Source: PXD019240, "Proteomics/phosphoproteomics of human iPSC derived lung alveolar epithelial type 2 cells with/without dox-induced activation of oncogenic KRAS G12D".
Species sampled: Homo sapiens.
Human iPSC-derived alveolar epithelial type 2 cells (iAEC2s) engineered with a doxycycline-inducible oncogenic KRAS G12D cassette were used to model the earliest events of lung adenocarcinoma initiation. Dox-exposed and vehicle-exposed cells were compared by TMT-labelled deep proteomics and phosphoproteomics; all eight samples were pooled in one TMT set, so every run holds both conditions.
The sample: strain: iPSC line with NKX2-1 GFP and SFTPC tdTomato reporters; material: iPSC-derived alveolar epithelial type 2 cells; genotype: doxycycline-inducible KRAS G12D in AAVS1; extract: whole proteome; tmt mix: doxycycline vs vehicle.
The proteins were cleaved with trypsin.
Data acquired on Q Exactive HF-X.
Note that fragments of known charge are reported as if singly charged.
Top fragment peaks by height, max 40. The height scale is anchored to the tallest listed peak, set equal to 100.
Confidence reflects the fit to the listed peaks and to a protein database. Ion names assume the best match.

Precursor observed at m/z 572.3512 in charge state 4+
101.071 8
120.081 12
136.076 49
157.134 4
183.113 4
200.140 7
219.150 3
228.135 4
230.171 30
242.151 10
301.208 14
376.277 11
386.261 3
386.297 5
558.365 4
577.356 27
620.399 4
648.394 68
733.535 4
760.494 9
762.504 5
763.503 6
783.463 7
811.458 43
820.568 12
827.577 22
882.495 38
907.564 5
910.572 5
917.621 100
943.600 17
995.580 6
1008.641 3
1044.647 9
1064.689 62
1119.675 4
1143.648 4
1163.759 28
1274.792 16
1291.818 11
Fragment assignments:
- 376.277: y1
- 733.535: y2
- 820.568: y3
- 917.621: y4
- 1064.689: y5
- 1163.759: y6
- 1291.818: y7
- 301.208: b1
- 577.356: b3
- 648.394: b4
- 811.458: b5
- 882.495: b6
- 995.580: b7
- 1274.792: y7-17
- 386.297: a2
- 620.399: a4
- 783.463: a5
- 200.140: internal-QV-28
- 228.135: internal-QV
- 242.151: internal-LQ
- 101.071: Q immonium
- 120.081: F immonium
- 136.076: Y immonium
- 230.171: intact tag
Possible identities:
- (+229.16)-AIYAYALQVFPSK(+229.16)K(+229.16)	0.99
Chemical formula: C102[13C]12H179N20[15N]3O25
Monoisotopic mass: 2285.3756 Da
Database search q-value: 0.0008
Species: Homo sapiens